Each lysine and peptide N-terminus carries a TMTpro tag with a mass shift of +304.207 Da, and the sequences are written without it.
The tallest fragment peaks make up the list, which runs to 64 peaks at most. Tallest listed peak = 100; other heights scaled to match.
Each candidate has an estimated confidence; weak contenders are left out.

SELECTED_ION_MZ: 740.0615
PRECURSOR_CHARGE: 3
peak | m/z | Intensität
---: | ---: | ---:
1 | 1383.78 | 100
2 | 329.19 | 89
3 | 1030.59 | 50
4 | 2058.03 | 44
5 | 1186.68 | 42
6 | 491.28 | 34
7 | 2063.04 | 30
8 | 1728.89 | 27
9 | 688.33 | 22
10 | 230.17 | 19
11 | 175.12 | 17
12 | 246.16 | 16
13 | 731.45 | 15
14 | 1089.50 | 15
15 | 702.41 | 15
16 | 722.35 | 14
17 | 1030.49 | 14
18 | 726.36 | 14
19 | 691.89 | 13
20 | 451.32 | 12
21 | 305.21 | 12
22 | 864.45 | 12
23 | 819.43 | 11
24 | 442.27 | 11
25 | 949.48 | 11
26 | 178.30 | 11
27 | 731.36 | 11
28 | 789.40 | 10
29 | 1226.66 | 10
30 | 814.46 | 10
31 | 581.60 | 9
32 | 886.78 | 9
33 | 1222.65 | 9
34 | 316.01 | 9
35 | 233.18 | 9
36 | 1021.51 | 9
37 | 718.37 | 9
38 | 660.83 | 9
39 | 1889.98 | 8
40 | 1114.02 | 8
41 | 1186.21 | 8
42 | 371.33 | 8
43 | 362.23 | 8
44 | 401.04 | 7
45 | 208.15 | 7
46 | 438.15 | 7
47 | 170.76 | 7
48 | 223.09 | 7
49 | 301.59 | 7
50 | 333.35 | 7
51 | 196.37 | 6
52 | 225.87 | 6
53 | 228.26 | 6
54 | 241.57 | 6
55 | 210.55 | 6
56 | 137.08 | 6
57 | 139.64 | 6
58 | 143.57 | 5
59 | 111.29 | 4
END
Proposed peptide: GEP(+15.99)GGAGADGVPGKDGPR - more likely than not, 70%
Neutral mass: 2217.163 Da
Identified fragments:
- 175.12: y1
- 305.21: tag ion
- 329.19: y3
- 362.23: b1
- 491.28: b2
- 702.41: internal PGKD
- 718.37: b5
- 789.40: b6
- 864.45: y16²⁺
- 1030.59: y7
- 1089.50: b10
- 1186.68: y9
- 1889.98: b15

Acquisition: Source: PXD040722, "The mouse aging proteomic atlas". Sample species: Mus musculus. Experimental condition: strain: C57BL/6J; genotype: wild type; mixed in run: ages 6, 15, 24 and 30 months. Proteins were subjected to digestion with trypsin. The experiment used Orbitrap Fusion Lumos as its mass spectrometer.